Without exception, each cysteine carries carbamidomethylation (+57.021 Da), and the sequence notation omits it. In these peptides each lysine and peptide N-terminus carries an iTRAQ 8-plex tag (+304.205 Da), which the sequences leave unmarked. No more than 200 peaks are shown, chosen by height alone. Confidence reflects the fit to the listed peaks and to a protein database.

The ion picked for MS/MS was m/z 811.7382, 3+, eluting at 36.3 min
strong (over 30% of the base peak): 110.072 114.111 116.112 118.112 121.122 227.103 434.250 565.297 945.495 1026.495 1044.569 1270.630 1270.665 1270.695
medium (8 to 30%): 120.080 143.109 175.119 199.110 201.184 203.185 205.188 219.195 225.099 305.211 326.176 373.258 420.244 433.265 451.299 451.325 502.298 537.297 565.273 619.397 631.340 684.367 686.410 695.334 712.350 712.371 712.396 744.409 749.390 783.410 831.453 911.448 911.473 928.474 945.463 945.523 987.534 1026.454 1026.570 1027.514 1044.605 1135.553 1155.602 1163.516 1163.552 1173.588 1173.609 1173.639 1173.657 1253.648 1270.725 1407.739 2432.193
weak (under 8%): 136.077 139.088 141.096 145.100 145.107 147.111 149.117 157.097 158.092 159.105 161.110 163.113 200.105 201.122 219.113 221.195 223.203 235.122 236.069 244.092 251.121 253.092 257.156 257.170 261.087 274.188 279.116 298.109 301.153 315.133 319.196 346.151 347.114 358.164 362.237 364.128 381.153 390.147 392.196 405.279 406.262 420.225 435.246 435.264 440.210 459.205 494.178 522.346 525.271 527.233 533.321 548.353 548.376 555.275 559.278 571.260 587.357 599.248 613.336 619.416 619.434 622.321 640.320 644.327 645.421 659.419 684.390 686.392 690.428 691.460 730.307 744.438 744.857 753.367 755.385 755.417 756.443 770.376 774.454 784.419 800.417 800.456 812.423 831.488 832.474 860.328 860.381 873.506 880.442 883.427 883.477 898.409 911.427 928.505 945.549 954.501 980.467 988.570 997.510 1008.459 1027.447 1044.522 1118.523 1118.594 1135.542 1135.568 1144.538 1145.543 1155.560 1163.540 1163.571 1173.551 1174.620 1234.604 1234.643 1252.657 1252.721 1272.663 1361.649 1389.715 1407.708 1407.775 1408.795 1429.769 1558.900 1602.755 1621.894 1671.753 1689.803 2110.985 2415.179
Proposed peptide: EMFAQDHPEVNSLEEVVR, 99%
Modifications: only the fixed ones; Calculated mass: 2432.1949 Da; Precursor mass error: -0.9 ppm; Explained intensity: 51%; Cleavages seen: 17 of 17; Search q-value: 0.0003; Protein: Malic enzyme (ME3, A0ABI7YKI8); Position in protein: 485-502; Protein's organism: Felis catus; Order not shown by the fragments: none
Assigned peaks:
mz,ion
110.07,immonium H
114.11,tag reporter
116.11,tag reporter
118.11,tag reporter
121.12,tag reporter
158.09,y1-NH3
175.12,y1
199.11,PE-CO internal
200.11,AQ internal
201.12,SL internal
219.11,FA internal
225.10,DH-CO internal
227.10,PE internal
244.09,QD internal
251.12,MF-CO internal
253.09,DH internal
257.16,y2-NH3
274.19,y2
279.12,MF internal
301.15,VNS internal
305.21,intact tag
315.13,AQD internal
358.16,EEV internal
373.26,y3
381.15,QDH internal
406.26,a1
434.25,b1
502.30,y4
537.30,a2
565.30,b2
613.34,y5-H2O
631.34,y5
684.37,a3
695.33,b9²⁺
712.37,b3
744.44,y6
744.86,b10²⁺
753.37,y13-NH3²⁺
783.41,b4
784.42,b4 13C
831.45,y7
911.45,b5
928.47,y8-NH3
945.50,y8
1008.46,b6-H2O
1026.50,b6
1026.57,y9-H2O
1044.57,y9
1135.55,a7
1155.60,y10-H2O
1163.55,b7
1173.61,y10
1174.62,y10 13C
1252.66,y11-H2O
1253.65,y11-NH3
1270.67,y11
1389.72,y12-H2O
1407.71,y12
1602.76,b11
1671.75,b12-H2O
1689.80,b12

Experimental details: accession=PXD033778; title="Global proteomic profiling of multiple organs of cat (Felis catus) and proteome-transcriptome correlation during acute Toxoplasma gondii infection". Sample origin: Felis catus. Sample details: time: 7 days post-infection. Proteins were subjected to digestion with trypsin. Instrument of acquisition: TripleTOF 5600.